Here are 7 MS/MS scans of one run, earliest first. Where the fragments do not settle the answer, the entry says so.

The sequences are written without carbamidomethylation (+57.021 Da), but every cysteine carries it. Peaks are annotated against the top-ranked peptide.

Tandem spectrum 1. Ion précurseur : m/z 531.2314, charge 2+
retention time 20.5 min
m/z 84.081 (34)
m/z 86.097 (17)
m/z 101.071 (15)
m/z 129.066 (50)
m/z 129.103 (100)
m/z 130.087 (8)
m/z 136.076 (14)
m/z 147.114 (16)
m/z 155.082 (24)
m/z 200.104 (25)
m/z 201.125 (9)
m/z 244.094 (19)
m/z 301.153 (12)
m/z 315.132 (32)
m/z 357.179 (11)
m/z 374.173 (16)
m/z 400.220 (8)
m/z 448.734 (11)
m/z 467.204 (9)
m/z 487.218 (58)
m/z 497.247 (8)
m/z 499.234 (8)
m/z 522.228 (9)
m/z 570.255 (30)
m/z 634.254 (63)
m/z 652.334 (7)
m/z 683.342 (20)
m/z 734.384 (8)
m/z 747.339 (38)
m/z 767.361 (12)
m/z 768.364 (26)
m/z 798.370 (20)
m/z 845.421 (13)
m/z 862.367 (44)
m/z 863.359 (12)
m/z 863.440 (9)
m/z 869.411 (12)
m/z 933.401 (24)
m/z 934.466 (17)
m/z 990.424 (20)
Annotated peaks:
  84.081 Imm-K-NH3
  86.097 Imm-L/I
  101.071 a2
  129.066 b2
  129.103 y1-H2O
  130.087 y1-NH3
  147.114 y1
  200.104 b3
  244.094 int GAD
  301.153 y3
  315.132 b4
  357.179 int GADI
  374.173 y7++
  467.204 y9++
  487.218 y5
  499.234 prec-CH4SO++
  522.228 prec-H2O++
  570.255 y6-CH4SO
  634.254 y6
  683.342 y7-CH4SO
  747.339 y7
  798.370 y8-CH4SO
  862.367 y8
  869.411 y9-CH4SO
  933.401 y9
  990.424 y10
Potential peptides:
- AGADIM[Oxidation]GEN[Ammonia-loss]GK [0.70]

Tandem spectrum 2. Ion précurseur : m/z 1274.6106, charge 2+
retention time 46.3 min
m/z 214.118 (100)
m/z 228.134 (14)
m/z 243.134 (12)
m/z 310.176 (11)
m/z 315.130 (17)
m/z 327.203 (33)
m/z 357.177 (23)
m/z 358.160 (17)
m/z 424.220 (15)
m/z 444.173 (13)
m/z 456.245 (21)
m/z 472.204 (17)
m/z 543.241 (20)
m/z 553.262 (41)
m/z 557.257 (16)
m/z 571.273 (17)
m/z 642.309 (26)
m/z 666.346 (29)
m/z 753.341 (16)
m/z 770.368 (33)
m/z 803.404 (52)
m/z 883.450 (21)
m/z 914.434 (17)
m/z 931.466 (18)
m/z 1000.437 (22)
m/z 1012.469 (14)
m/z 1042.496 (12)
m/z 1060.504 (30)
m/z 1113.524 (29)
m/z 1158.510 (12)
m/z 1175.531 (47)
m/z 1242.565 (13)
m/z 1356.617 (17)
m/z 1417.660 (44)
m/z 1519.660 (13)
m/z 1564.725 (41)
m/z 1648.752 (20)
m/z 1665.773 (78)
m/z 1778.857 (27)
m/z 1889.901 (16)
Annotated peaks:
  214.118 b2
  228.134 int NI
  243.134 int IE
  310.176 y2
  315.130 int DAQ
  327.203 b3
  357.177 int NIE
  358.160 int IED
  424.220 y3
  444.173 int EDAQ
  456.245 b4
  472.204 int NIED
  553.262 y4
  571.273 b5
  642.309 b6
  666.346 y5
  753.341 b7-NH3
  770.368 b7
  803.404 y6
  883.450 b8
  914.434 y7-NH3
  931.466 y7
  1042.496 y8-H2O
  1060.504 y8
  1158.510 y9-NH3
  1175.531 y9
  1417.660 y11
  1564.725 y12
  1648.752 y13-NH3
  1665.773 y13
  1778.857 y14
  1889.901 y15-NH3
Potential peptides:
- VNIEDAQITFE[Methyl]VDEQHIENYK [0.85]
Molecular formula: C112H170N28O40 | Protein: Large ribosomal subunit protein uL6 (rplF, A0A2A6EDS4)

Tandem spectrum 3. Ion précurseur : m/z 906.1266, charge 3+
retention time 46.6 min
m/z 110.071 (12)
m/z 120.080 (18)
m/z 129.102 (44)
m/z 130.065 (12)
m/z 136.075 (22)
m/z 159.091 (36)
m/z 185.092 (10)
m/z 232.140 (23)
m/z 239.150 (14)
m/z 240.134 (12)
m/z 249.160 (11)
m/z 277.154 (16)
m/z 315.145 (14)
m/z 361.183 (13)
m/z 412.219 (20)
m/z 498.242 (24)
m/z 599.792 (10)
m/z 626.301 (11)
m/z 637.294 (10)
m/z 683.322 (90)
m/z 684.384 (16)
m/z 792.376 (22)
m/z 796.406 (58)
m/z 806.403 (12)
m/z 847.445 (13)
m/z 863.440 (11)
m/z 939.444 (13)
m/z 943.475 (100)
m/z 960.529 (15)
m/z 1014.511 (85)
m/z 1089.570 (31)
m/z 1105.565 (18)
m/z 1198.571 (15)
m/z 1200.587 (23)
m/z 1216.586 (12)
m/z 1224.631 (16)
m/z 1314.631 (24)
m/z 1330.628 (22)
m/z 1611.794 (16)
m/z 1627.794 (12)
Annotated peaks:
  110.071 Imm-H
  120.080 b2-H2O++
  136.075 Imm-Y
  159.091 Imm-W
  185.092 int PS
  232.140 y2
  239.150 b2-H2O
  240.134 b2-NH3
  249.160 int IY-CO
  277.154 int IY
  315.145 int QW
  361.183 y3
  412.219 int PSIN
  498.242 y4
  599.792 y10-H2O++
  626.301 y5
  683.322 y6
  684.384 b5
  796.406 y7
  847.445 b6
  943.475 y8
  960.529 b7
  1014.511 y9
  1089.570 b8
  1198.571 y10-H2O
  1216.586 y10
  1330.628 y11
  1627.794 y14
Potential peptides:
- KQWQIYIEPSINW[Oxidation]AFLGQHEGR [0.60]
- KQWQIYIEP[Oxidation]SINWAFLGQHEGR [0.05]

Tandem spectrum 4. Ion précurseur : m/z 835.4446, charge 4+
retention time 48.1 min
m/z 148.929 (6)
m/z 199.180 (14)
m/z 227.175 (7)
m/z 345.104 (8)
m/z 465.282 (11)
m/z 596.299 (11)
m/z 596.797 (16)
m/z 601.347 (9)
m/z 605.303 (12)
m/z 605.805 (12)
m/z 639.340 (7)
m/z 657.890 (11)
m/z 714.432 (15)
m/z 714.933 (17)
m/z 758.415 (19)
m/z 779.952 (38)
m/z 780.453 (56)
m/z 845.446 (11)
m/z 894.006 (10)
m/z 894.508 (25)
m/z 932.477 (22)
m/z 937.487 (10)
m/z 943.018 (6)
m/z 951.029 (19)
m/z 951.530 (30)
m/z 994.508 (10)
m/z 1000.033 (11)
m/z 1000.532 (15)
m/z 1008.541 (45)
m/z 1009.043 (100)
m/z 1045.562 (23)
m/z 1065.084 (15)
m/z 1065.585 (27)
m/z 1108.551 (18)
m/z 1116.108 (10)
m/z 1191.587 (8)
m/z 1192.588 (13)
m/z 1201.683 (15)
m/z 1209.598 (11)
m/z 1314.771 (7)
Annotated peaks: no assignments
Potential peptides: not identified

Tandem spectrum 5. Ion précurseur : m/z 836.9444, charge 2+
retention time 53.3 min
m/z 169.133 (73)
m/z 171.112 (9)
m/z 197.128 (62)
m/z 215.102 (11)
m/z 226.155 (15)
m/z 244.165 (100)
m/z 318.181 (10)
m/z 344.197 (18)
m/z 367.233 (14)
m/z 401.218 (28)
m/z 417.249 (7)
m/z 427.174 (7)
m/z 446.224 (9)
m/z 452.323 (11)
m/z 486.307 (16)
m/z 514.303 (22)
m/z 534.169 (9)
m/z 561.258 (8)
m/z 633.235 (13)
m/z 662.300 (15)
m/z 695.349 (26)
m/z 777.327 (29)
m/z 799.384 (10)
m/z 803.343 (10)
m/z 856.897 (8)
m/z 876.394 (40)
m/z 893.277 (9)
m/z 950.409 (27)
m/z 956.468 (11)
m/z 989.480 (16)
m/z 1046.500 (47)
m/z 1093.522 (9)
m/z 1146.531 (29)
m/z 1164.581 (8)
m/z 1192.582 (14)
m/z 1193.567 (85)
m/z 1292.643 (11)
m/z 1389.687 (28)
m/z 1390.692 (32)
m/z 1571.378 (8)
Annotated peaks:
  169.133 int PV-CO
  171.112 b2
  197.128 int PV
  215.102 int VD
  226.155 y2-H2O
  244.165 y2
  318.181 int FGI
  344.197 int PVF
  367.233 int GIPV
  401.218 int PVFG
  417.249 int VFGI
  446.224 y4
  514.303 int PVFGI
  662.300 y6
  695.349 y13++
  777.327 y7
  876.394 y8
  989.480 y9
  1046.500 y10
  1193.567 y11
  1292.643 y12
  1389.687 y13
  1390.692 y13 isotope
Potential peptides:
- LGIPVFGIVDTN[Deamidated]SDPK [0.98]
Molecular formula: C76H121N17O25 | Protein: Small ribosomal subunit protein uS2 (rpsB, A0A2G9IGJ8)

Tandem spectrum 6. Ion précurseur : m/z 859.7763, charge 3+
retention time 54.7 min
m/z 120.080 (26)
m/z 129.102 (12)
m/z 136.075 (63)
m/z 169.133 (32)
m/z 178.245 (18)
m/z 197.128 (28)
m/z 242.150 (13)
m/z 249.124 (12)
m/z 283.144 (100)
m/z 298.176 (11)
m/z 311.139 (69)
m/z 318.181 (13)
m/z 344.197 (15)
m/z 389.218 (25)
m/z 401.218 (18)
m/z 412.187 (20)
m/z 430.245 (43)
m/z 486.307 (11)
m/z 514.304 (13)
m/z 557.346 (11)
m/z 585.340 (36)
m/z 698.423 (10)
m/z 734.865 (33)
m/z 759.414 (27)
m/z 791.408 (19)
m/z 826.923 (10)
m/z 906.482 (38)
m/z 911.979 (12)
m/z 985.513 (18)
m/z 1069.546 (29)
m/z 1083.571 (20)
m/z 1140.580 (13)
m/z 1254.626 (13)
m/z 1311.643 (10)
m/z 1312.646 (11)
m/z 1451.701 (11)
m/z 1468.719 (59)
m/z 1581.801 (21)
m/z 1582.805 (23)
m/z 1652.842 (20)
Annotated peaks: no assignments
Potential peptides: no confident match

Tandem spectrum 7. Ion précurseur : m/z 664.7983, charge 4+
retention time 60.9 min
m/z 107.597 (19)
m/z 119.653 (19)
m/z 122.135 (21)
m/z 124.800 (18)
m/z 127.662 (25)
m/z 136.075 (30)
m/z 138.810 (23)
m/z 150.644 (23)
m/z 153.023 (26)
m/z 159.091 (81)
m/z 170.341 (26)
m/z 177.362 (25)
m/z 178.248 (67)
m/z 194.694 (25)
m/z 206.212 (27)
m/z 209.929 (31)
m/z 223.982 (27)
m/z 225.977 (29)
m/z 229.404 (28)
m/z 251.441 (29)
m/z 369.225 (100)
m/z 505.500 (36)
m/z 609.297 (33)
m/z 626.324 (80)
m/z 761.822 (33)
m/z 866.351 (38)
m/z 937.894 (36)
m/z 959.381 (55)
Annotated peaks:
  159.091 Imm-W
  369.225 y3
  609.297 y5-NH3
  626.324 y5
  761.822 y12++
  866.351 b14++
  959.381 b15++
Potential peptides:
- WTDKVMELMDTVDEWIQEPPR plus a calcium ion in place of two protons (+37.947 Da), site not determined [0.40]

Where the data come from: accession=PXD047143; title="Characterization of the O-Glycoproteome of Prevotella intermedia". The sample originates from Prevotella intermedia ATCC 25611 = DSM 20706. Recorded for this sample: strain: ATCC 25611. Digestion enzyme: trypsin. Acquired on Orbitrap Fusion Lumos.